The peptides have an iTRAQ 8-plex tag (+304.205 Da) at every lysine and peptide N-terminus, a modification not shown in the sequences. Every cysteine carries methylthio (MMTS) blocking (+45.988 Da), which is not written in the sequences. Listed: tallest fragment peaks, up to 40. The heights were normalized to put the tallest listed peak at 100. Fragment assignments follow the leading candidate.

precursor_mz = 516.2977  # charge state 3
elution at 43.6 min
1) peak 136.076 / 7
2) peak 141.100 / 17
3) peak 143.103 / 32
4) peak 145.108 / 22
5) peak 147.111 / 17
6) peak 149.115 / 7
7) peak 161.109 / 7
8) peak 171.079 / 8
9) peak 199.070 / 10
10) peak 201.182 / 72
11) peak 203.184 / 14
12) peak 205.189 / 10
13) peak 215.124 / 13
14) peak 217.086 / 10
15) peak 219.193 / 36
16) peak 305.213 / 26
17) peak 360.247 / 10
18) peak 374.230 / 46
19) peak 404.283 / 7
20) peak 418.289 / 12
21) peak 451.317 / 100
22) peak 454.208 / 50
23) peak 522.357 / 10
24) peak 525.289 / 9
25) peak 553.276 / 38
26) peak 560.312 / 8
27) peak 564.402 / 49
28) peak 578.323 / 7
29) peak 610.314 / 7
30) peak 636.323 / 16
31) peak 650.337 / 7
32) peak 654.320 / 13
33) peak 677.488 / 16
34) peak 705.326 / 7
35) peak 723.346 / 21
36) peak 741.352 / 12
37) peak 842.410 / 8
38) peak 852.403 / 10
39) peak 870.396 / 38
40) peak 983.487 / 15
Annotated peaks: 451.317 y(1) | 564.402 y(2) | 677.488 y(3) | 454.208 b(1) | 553.276 b(2) | 654.320 b(3) | 741.352 b(4) | 870.396 b(5) | 983.487 b(6) | 636.323 b(3)-18 | 723.346 b(4)-18 | 525.289 a(2) | 305.213 tag ion
Peptide: CVTSELLK
Chance of being right: 99%
Chemical formula: C53[13C]14H119N15[15N]2O19S2; Calculated monoisotopic mass: 1545.8720 Da; Share of listed intensity explained: 49%; Cleavages seen: 7 of 7; Protein match: Eukaryotic translation initiation factor 3 subunit G (EIF3G, O75821); Protein positions: 25-32; Taxon: Homo sapiens

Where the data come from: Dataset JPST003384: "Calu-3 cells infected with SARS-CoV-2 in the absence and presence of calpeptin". Origin (species): Homo sapiens. Digestion enzyme: trypsin. Measurements were performed with TripleTOF 5600 as the instrument.